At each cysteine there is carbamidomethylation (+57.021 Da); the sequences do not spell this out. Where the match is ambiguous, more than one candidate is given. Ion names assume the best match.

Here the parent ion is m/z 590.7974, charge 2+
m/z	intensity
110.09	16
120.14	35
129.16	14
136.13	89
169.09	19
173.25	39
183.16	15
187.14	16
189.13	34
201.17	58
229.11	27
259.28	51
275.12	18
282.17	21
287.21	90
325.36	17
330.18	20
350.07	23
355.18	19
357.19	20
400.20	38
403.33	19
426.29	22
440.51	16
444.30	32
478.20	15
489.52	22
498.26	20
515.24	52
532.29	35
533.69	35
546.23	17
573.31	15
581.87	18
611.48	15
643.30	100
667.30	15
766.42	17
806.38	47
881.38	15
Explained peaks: 189.13 y2+ +IG, 287.21 b2+ +(+26.02)-FL, 400.20 b3+ +L, 515.24 b4+ +D, 643.30 b5+ +Q, 806.38 b6+ +Y, 357.19 y4-H2O+, 498.26 b4-NH3+, 259.28 a2+, 581.87 p-H2O++, 120.14 immonium F, 136.13 immonium Y
Suggested sequence: (+26.02)-FLLDQYADIG (fairly high, 90%)
Precursor error: -0.8 ppm | Matched intensity: 49% | Cleavages seen: 6 of 9 | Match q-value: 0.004 | From protein: Uncharacterized protein (SPN3US_0039, G5DED2) | Organism: Salmonella phage | Observed mass: 1179.580 Da

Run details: Material from Salmonella phage SPN3US was analysed. Recorded for this sample: material: cells; medium: M9CA medium with glucose. The digest was prepared with trypsin. Analysis was carried out on Orbitrap Fusion Lumos. Fragment m/z values are accurate only to about 0.5.